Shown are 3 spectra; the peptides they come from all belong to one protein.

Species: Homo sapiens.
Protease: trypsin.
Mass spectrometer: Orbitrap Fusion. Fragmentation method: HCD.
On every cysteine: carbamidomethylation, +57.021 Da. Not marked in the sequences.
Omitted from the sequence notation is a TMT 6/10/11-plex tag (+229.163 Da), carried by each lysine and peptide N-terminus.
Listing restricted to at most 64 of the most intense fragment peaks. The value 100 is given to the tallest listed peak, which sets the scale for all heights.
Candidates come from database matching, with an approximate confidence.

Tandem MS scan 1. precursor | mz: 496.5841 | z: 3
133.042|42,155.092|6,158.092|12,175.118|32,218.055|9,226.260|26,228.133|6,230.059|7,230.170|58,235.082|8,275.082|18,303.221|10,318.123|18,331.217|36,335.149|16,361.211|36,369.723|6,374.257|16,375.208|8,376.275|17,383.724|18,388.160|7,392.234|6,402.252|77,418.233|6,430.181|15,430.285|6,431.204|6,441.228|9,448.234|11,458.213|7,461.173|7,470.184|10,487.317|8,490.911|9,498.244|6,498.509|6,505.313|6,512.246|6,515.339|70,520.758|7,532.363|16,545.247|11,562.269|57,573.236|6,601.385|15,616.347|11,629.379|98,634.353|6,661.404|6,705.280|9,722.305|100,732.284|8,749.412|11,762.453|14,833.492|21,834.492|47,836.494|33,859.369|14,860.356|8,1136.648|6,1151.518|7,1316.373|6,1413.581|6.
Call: TALNHCNLCR (0.99)
Peak assignments: 133.04 (imm C(cam)), 158.09 (y1-NH3), 175.12 (y1), 228.13 (LN internal), 230.17 (cleaved tag), 275.08 (CN internal), 303.22 (a1), 318.12 (y2-NH3), 331.22 (b1), 335.15 (y2), 374.26 (a2), 375.21 (b5-NH3 2+), 383.72 (b5 2+), 388.16 (CNL internal), 402.25 (b2), 430.18 (y6 2+), 431.20 (y3-NH3), 448.23 (y3), 490.91 (p-NH3 3+), 512.25 (b7-NH3 2+), 515.34 (b3), 520.76 (b7 2+), 545.25 (y4-NH3), 562.27 (y4), 601.39 (a4), 629.38 (b4), 705.28 (y5-NH3), 722.31 (y5), 749.41 (b5-NH3), 859.37 (y6)

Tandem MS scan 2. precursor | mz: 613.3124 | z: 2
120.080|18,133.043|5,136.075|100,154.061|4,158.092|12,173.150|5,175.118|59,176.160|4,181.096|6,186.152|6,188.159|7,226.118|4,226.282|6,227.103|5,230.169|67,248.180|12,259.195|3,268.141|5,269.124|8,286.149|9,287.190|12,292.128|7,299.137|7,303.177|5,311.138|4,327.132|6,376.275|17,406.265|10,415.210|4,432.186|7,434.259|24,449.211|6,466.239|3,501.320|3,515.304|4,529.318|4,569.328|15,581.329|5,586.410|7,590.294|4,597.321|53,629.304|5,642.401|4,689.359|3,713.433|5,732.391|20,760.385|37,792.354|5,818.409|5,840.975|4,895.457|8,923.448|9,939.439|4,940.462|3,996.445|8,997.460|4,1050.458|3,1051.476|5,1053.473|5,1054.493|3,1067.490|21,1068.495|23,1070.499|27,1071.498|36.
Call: GFYYYQR (0.99)
Peak assignments: 120.08 (imm F), 136.08 (imm Y), 158.09 (y1-NH3), 175.12 (y1), 230.17 (cleaved tag), 259.20 (a1), 286.15 (y2-NH3), 287.19 (b1), 292.13 (YQ internal), 299.14 (YY-CO internal), 303.18 (y2), 311.14 (FY internal), 327.13 (YY internal), 406.27 (a2), 434.26 (b2), 449.21 (y3-NH3), 466.24 (y3), 569.33 (a3), 597.32 (b3), 629.30 (y4), 732.39 (a4), 760.39 (b4), 895.46 (a5), 923.45 (b5), 939.44 (y6)

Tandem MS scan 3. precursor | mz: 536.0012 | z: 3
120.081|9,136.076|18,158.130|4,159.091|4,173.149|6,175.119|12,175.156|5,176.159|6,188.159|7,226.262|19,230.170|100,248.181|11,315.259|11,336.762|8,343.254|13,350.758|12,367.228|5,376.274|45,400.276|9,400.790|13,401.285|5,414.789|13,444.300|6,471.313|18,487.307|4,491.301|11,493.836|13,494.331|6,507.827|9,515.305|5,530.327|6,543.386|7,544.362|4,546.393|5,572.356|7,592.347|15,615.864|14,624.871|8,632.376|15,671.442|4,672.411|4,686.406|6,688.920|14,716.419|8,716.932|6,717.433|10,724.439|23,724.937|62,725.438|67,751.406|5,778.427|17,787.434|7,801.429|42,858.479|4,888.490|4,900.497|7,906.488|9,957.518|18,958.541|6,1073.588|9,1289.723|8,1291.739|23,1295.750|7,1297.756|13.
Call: LKQWTDK (0.99)
Peak assignments: 159.09 (imm W), 230.17 (cleaved tag), 315.26 (a1), 343.25 (b1), 350.76 (b2 2+), 376.27 (y1), 414.79 (b3 2+), 491.30 (y2), 507.83 (b4 2+), 530.33 (p-NH3 3+), 592.35 (y3), 615.86 (b6 2+), 632.38 (y6 2+), 778.43 (y4), 906.49 (y5)

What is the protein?
Dynamin-like GTPase OPA1, mitochondrial (OPA1, O60313).

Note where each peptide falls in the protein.
LKQWTDK (657-663), TALNHCNLCR (848-857), GFYYYQR (859-865).

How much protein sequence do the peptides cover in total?
24 of the 960 residues, or 2%.